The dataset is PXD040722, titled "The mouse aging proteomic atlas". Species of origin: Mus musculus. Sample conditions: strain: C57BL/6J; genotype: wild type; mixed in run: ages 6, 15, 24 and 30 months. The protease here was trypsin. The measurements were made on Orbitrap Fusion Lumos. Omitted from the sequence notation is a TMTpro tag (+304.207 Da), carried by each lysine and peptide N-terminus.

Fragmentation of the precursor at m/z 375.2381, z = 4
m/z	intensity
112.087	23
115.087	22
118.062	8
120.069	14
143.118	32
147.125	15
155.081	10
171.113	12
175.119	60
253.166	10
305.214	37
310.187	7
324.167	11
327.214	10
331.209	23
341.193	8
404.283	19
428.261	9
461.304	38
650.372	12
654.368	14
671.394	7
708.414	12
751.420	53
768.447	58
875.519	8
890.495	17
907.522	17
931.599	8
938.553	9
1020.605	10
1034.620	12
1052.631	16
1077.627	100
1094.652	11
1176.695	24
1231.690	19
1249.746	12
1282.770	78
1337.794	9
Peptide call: VGLRPSRPGVR
Confidence: firm
Alternatives: none in contention
Precursor error: +0.6 ppm
Backbone bonds with an ion: 7 of 10
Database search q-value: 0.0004
Protein match: D-aspartate oxidase (Ddo, Q922Z0)
Residues: 275-285
Taxon: Mus musculus
Precursor neutral mass: 1496.923 Da
Peaks accounted for: 1077.627 y10-17, 175.119 y1, 768.447 y7, 751.420 y7-17, 461.304 b2, 305.214 intact tag, 143.118 internal-GL-28, 112.087 imm(R-17), 331.209 y3, 404.283 b1, 907.522 y8-17, 654.368 y6-17, 171.113 internal-GL, 1094.652 y10, 1020.605 y9-17, 327.214 internal-GLR, 155.081 internal-PG, 428.261 y4, 341.193 internal-RPS, 671.394 y6